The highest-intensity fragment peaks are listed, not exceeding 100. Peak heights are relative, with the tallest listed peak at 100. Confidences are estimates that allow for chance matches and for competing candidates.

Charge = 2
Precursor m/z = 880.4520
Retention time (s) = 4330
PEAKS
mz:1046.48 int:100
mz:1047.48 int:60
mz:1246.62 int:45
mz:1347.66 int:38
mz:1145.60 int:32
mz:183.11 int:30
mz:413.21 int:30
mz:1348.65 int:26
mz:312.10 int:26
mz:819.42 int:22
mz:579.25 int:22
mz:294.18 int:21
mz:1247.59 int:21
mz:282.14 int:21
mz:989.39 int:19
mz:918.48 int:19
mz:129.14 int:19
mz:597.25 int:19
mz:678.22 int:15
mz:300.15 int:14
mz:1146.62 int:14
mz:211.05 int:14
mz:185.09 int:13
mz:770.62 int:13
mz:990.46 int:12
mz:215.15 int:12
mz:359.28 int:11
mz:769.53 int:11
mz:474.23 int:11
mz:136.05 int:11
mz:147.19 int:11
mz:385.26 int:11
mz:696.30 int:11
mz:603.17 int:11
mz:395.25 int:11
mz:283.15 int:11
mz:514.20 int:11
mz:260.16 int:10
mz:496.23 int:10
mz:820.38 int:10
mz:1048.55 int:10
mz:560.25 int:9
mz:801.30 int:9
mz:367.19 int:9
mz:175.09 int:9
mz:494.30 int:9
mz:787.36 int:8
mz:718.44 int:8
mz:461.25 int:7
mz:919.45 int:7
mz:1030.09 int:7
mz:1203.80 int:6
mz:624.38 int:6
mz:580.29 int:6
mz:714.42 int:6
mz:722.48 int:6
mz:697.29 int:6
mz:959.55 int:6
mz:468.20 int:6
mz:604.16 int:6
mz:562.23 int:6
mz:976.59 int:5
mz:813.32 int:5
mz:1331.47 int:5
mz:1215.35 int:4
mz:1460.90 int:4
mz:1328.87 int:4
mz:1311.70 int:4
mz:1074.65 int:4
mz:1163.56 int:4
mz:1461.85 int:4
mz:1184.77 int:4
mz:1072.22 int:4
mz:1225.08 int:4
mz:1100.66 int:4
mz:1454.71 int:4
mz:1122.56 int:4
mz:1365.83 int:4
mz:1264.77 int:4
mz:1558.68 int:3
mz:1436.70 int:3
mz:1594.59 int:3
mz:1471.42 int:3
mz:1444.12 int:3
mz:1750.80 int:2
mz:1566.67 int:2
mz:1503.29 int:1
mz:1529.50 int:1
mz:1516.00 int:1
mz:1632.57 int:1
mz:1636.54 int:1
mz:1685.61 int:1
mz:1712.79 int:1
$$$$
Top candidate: DSPITTVGAVTDEDVIK, almost certain
Backbone bonds with an ion: 13 of 16
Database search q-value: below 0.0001
Protein match: tRNA-dihydrouridine(47) synthase [NAD(P)(+)]-like (dus3l, Q7ZWS1)
Residues: 266-282
Taxon: Xenopus laevis
Neutral mass: 1758.889 Da
Fragment annotation:
ion	m/z
y1	147.19
y2	260.16
y3	359.28
y4	474.23
y6	718.44
y7	819.42
y8	918.48
y9	989.39
y10	1046.48
y11	1145.60
y12	1246.62
y13	1347.66
y14	1460.90
b3	300.15
b4	413.21
b5	514.20
b7	714.42
y1-H2O	129.14
y7-H2O	801.30
y15-H2O 2+	770.62
b2-H2O	185.09
b3-H2O	282.14
b4-H2O	395.25
b5-H2O	496.23
b6-H2O	597.25
b7-H2O	696.30
a2	175.09
a4	385.26
y7 M+1	820.38
y8 M+1	919.45
y9 M+1	990.46
y10 M+1	1047.48
y11 M+1	1146.62
y12 M+1	1247.59
y13 M+1	1348.65
y14 M+1	1461.85

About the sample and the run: Source organism: Xenopus laevis. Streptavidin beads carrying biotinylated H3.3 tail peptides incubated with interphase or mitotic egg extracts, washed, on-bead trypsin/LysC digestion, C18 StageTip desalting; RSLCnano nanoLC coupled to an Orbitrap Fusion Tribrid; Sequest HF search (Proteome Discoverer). Sample details: material: egg extract; extract: biotinylated H3.3 N-terminal tail peptide pull-down, streptavidin beads. The digestion used trypsin. The peptide ions were fragmented by HCD. Fragments were measured at unit resolution, so match them within 0.5 m/z.